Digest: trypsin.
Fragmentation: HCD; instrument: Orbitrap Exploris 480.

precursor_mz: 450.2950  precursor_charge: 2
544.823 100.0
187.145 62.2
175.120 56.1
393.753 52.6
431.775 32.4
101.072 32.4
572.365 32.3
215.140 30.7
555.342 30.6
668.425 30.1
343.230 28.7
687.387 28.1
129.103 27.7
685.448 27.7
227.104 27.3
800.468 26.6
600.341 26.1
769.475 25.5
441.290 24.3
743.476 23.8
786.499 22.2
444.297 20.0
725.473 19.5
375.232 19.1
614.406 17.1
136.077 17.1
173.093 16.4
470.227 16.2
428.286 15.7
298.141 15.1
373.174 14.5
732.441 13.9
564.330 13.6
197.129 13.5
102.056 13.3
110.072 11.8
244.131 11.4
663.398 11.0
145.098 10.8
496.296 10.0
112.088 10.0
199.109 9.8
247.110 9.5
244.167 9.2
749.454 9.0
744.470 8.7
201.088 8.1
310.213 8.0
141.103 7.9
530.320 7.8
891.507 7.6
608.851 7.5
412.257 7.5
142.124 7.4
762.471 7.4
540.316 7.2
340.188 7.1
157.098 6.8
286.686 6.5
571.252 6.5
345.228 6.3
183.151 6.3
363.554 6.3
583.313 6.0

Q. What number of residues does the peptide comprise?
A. 8 residues long.

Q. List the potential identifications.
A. ITLGALRR (98%)

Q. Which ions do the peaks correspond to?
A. 112.088 (R-NH3 immonium), 175.120 (y1), 187.145 (a2), 197.129 (b2-H2O), 215.140 (b2), 286.686 (y5++), 310.213 (b3-H2O), 343.230 (y6++), 393.753 (y7++), 441.290 (parent-H2O++), 555.342 (y5-NH3), 572.365 (y5), 668.425 (y6-NH3), 685.448 (y6), 725.473 (b7), 769.475 (y7-NH3), 786.499 (y7)